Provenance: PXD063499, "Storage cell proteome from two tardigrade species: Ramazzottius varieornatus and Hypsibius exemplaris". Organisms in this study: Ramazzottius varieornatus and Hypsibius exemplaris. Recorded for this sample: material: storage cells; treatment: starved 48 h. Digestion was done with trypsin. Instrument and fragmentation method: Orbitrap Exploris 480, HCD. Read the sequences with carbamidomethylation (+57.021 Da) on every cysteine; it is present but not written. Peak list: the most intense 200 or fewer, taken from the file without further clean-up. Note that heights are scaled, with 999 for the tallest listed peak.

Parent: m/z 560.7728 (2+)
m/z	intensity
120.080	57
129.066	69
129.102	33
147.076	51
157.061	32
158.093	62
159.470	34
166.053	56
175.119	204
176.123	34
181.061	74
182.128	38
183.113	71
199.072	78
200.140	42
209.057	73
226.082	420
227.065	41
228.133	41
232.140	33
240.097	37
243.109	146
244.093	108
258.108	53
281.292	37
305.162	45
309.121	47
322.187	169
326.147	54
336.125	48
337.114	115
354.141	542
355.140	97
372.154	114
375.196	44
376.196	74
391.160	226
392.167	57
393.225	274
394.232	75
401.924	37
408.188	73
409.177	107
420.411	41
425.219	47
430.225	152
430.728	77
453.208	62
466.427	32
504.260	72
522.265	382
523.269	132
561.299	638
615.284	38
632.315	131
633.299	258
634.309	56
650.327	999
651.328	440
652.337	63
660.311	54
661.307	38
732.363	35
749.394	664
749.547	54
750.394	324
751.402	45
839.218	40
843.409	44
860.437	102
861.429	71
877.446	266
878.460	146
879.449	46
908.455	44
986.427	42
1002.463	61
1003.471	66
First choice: ENQVQEAFR (prob. 99%)
Monoisotopic mass: 1119.5309 Da | Precursor error: +0.1 ppm | Intensity explained: 69% | Bond coverage: 7 of 8 | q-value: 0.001 | Source protein: Succinate--CoA ligase [GDP-forming] subunit beta, mitochondrial (BV898_02913, A0A1W0X724) | Residues: 1425-1433 | Species: Hypsibius exemplaris | Residues the ladder does not order: E1-N2
Fragment assignments:
m/z 650.327: y5
m/z 749.394: y6
m/z 354.141: b3-H2O
m/z 651.328: y5 M+1
m/z 226.082: b2-H2O
m/z 522.265: y4
m/z 750.394: y6 M+1
m/z 393.225: y3
m/z 877.446: y7
m/z 633.299: y5-NH3
m/z 175.119: y1
m/z 322.187: y2
m/z 430.225: y7-H2O++
m/z 243.109: internal NQ
m/z 523.269: y4 M+1
m/z 632.315: y5-H2O
m/z 372.154: b3
m/z 244.093: b2
m/z 860.437: y7-NH3
m/z 430.728: y7-H2O++ M+1
m/z 394.232: y3 M+1
m/z 376.196: y3-NH3
m/z 504.260: y4-H2O
m/z 652.337: y5 M+2
m/z 453.208: b4-H2O
m/z 158.093: y1-NH3
m/z 120.080: immonium F
m/z 634.309: y5-NH3 M+1
m/z 258.108: internal QE
m/z 751.402: y6 M+2
m/z 305.162: y2-NH3
m/z 375.196: y6++
m/z 200.140: internal QV-CO
m/z 227.065: b2-NH3
m/z 228.133: internal QV
m/z 240.097: internal QE-H2O
m/z 732.363: y6-NH3
m/z 176.123: y1 M+1